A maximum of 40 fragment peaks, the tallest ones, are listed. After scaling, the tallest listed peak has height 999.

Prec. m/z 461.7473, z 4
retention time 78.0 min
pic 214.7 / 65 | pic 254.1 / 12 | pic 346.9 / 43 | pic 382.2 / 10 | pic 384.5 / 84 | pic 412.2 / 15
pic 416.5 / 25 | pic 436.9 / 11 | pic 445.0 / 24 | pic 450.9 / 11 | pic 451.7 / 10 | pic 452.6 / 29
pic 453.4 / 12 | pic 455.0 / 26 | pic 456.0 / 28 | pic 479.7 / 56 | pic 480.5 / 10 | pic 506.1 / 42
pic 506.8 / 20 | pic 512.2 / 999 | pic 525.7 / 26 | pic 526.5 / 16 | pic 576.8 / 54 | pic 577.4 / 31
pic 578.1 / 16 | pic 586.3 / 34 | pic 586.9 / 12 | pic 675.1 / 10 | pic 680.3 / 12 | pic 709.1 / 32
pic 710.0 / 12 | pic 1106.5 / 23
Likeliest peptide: [-17.0265]-QAKPAGRPFGGPPGDRPR
ID confidence: very likely
Modified residues: cyclisation to pyroglutamate on the N-terminus
Formula: C81H126N28O22
Calculated monoisotopic mass: 1842.9601 Da
Precursor error: -0.0 ppm
Matched intensity: 76%
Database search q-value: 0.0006
Neutral mass: 1842.960 Da
Order not shown by the fragments: Q1-K3, G6-R7, P8-F9, P12-D15, R16-R18
Peak labels:
y15³⁺ 512.2
y11³⁺ 384.5
y3²⁺ 214.7
y14³⁺ 479.7
y11²⁺ 576.8
b15²⁺ 709.1
y13³⁺ 456.0
b11²⁺ 525.7
y9²⁺ 455.0

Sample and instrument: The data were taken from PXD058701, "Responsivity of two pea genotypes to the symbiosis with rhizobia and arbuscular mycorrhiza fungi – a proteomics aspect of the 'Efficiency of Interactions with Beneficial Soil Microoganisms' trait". Sample source (organism): Lathyrus oleraceus. Experimental condition: strain: k-3358 (low responsive); material: root; treatment: Rhizobium leguminosarum bv. viciae RCAM 1026 + arbuscular mycorrhizal fungi; time: 4 weeks growth; medium: non-sterile soil. Proteolysis was carried out with trypsin. The fragmentation method was CID, and the measurements were made on LTQ Orbitrap. Low-resolution MS/MS; allow 0.5 m/z on fragment masses.